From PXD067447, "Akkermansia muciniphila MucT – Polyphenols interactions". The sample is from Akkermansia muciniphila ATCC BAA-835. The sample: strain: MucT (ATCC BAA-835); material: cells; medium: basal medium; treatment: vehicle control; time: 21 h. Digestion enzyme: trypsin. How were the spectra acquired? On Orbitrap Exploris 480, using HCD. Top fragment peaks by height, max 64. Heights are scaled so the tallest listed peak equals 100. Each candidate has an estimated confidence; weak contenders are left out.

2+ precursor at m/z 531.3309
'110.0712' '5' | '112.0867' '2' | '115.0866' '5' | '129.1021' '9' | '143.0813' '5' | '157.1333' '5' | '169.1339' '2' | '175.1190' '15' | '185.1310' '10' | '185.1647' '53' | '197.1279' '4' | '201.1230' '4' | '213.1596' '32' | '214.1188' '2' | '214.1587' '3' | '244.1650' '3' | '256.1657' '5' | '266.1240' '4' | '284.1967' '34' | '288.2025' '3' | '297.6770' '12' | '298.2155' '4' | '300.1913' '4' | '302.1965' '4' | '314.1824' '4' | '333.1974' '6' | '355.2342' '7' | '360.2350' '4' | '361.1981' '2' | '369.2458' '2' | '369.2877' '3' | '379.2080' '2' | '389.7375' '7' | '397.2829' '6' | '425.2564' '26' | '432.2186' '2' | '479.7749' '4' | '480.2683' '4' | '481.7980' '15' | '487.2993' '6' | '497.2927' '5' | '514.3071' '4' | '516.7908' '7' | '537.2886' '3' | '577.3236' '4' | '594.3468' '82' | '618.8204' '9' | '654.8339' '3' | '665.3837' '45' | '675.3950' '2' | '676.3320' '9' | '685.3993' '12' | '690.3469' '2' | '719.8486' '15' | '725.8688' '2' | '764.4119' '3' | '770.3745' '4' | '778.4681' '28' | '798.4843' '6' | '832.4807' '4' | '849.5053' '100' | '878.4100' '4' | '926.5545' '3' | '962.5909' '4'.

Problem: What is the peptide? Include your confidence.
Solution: VIALAPHGKR - very strong

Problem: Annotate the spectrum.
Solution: y1 +R 175.1190, y3 +GK 360.2350, y4 +H 497.2927, y5 +P 594.3468, y5^2+ 297.6770, y6 +A 665.3837, y6^2+ 333.1974, y7 +L 778.4681, y7^2+ 389.7375, y8 +A 849.5053, y8^2+ 425.2564, y9 +I 962.5909, y9^2+ 481.7980, b2 +VI 213.1596, b3 +A 284.1967, b4 +L 397.2829, y4-17 480.2683, y5-17 577.3236, y8-17 832.4807, a2 185.1647, a4 369.2877, int ALA 256.1657, Imm-H 110.0712, Imm-R-17 112.0867

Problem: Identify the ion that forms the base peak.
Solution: The peak at m/z 849.5053 comes from y8, that is, the last 8 residues (ALAPHGKR), charge 1+.

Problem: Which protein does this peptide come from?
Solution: Transcriptional regulator, MarR family with acetyltransferase activity (Amuc_0834, B2UQD2), residues 97 to 106.